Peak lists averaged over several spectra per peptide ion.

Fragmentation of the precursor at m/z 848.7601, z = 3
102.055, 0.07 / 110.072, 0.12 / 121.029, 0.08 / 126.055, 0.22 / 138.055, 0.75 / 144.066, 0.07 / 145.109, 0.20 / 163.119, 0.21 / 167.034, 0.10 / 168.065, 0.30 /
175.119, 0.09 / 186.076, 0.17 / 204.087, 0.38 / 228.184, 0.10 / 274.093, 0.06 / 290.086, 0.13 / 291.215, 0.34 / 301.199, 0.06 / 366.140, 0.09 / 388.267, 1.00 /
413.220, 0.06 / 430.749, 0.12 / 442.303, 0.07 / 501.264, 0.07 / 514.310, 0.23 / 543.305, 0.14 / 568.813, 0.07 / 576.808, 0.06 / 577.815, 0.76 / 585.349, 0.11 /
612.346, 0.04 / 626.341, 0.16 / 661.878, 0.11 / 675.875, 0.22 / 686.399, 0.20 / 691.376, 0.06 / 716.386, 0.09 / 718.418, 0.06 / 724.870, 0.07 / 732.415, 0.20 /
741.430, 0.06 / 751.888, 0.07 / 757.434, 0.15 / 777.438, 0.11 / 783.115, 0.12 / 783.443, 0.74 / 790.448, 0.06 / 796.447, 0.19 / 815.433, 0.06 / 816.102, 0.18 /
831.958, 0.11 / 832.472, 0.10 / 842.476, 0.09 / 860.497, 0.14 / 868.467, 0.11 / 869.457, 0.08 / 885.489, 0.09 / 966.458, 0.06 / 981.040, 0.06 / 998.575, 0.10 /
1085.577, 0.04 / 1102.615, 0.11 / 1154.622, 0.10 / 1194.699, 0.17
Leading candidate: [iTRAQ4plex]-PMQSK[iTRAQ4plex]PQS[Phospho]PVIQATAGS[Phospho]PK[iTRAQ4plex]
Reliability: confident, 99%
Mods: an iTRAQ 4-plex tag on the N-terminus, an iTRAQ 4-plex tag on K5, phosphorylation on S8, phosphorylation on S17 and an iTRAQ 4-plex tag on K19 | Elemental formula: C96[13C]9H180N27[15N]3O36P2S | Protein's organism: Mus musculus
Explained peaks:
102.055, 0.07 [unassigned] / 110.072, 0.12 [unassigned] / 121.029, 0.08 [unassigned] / 126.055, 0.22 [unassigned] / 138.055, 0.75 [unassigned] / 144.066, 0.07 [unassigned] / 145.109, 0.20 [intact tag] / 163.119, 0.21 [unassigned] / 167.034, 0.10 [unassigned] / 168.065, 0.30 [unassigned] /
175.119, 0.09 [unassigned] / 186.076, 0.17 [unassigned] / 204.087, 0.38 [unassigned] / 228.184, 0.10 [unassigned] / 274.093, 0.06 [unassigned] / 290.086, 0.13 [unassigned] / 291.215, 0.34 [y1] / 301.199, 0.06 [unassigned] / 366.140, 0.09 [unassigned] / 388.267, 1.00 [y2] /
413.220, 0.06 [unassigned] / 430.749, 0.12 [b5 2+] / 442.303, 0.07 [unassigned] / 501.264, 0.07 [b3] / 514.310, 0.23 [y4-H3PO4] / 543.305, 0.14 [b7 2+] / 568.813, 0.07 [unassigned] / 576.808, 0.06 [unassigned] / 577.815, 0.76 [b8-H3PO4 2+] / 585.349, 0.11 [y5-H3PO4] /
612.346, 0.04 [unassigned] / 626.341, 0.16 [b9-H3PO4 2+] / 661.878, 0.11 [unassigned] / 675.875, 0.22 [b10-H3PO4 2+] / 686.399, 0.20 [y6-H3PO4] / 691.376, 0.06 [unassigned] / 716.386, 0.09 [unassigned] / 718.418, 0.06 [unassigned] / 724.870, 0.07 [b10 2+] / 732.415, 0.20 [b11-H3PO4 2+] /
741.430, 0.06 [unassigned] / 751.888, 0.07 [unassigned] / 757.434, 0.15 [y7-H3PO4] / 777.438, 0.11 [unassigned] / 783.115, 0.12 [unassigned] / 783.443, 0.74 [unassigned] / 790.448, 0.06 [unassigned] / 796.447, 0.19 [b12-H3PO4 2+] / 815.433, 0.06 [unassigned] / 816.102, 0.18 [precursor-H3PO4 3+] /
831.958, 0.11 [b13-H3PO4 2+] / 832.472, 0.10 [b13-H3PO4 2+ 13C] / 842.476, 0.09 [b5-H2O] / 860.497, 0.14 [b5] / 868.467, 0.11 [unassigned] / 869.457, 0.08 [unassigned] / 885.489, 0.09 [y8-H3PO4] / 966.458, 0.06 [y8-NH3] / 981.040, 0.06 [unassigned] / 998.575, 0.10 [y9-H3PO4] /
1085.577, 0.04 [unassigned] / 1102.615, 0.11 [unassigned] / 1154.622, 0.10 [b8-H3PO4] / 1194.699, 0.17 [y11-H3PO4]

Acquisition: Sample origin: Mus musculus. Spectra were acquired by HCD fragmentation.